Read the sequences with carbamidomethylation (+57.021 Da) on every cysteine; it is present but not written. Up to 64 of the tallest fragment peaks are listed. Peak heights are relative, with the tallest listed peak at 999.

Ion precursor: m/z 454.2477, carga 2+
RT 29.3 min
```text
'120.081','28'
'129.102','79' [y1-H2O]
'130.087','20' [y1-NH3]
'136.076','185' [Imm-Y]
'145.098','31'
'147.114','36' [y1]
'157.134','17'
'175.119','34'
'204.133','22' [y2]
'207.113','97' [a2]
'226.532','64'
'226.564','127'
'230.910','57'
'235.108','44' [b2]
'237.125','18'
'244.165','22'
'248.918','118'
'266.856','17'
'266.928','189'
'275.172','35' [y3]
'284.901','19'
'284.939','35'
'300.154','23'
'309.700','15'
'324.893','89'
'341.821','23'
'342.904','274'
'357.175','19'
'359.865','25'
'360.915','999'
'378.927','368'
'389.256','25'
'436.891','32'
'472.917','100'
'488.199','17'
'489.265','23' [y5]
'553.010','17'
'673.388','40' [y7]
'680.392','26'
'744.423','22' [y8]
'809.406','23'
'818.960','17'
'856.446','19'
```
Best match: YAAIDVAGK
ID confidence: 0.90
Modifications: none
Chemical formula: C41H66N10O13
Calculated monoisotopic mass: 906.4811 Da
Mass error: -0.3 ppm
Share of listed intensity explained: 17%
Cleavages seen: 6 of 8
Stretches of unproven order: A3-I4, D5-V6

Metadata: Organism(s): Fomitopsis pinicola. Proteins were digested with trypsin. Instrument for these spectra: Orbitrap Exploris 480.